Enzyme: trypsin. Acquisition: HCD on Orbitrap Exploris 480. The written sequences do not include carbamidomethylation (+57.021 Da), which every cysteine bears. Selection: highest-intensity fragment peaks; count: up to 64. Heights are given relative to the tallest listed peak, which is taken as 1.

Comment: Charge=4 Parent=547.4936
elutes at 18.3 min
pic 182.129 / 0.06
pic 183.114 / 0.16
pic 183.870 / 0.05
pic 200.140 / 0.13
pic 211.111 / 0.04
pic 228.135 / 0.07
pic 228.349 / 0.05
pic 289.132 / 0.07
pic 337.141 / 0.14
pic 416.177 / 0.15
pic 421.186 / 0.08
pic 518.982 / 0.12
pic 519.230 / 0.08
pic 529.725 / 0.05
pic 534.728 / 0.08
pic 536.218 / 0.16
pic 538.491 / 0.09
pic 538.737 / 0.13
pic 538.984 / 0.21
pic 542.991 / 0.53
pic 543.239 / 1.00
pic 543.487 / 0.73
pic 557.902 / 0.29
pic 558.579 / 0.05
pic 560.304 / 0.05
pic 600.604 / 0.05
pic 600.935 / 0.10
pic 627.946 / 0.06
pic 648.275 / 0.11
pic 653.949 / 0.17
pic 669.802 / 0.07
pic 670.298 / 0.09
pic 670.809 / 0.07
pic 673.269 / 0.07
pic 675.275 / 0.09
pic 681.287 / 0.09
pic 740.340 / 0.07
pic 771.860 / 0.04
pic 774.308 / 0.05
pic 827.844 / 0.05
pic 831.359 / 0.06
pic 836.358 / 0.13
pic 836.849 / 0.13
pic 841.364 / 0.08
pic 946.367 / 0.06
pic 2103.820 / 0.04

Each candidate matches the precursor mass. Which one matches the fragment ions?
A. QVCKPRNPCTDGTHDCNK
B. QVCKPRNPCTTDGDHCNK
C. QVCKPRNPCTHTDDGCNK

QVCKPRNPCTDGTHDCNK, labeled A.

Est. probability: 0.99
Fragment assignments: {"a(2)": 200.140, "b(2)-NH3": 211.111, "b(2)": 228.135, "int. CK": 289.132, "y(5)^2+": 337.141, "y(7)^2+": 416.177, "y(3)": 421.186, "y(4)": 536.218, "parent-H2O^4+": 542.991, "parent-NH3^4+": 543.239, "parent-NH3^4+ isotope": 543.487, "y(14)^3+": 557.902, "y(15)^3+": 600.604, "y(15)^3+ isotope": 600.935, "y(16)^3+": 653.949, "b(11)-H2O^2+": 669.802, "b(11)-NH3^2+": 670.298, "y(5)": 673.269, "y(6)": 774.308, "y(14)-NH3^2+": 827.844, "y(14)^2+": 836.358, "y(8)": 946.367}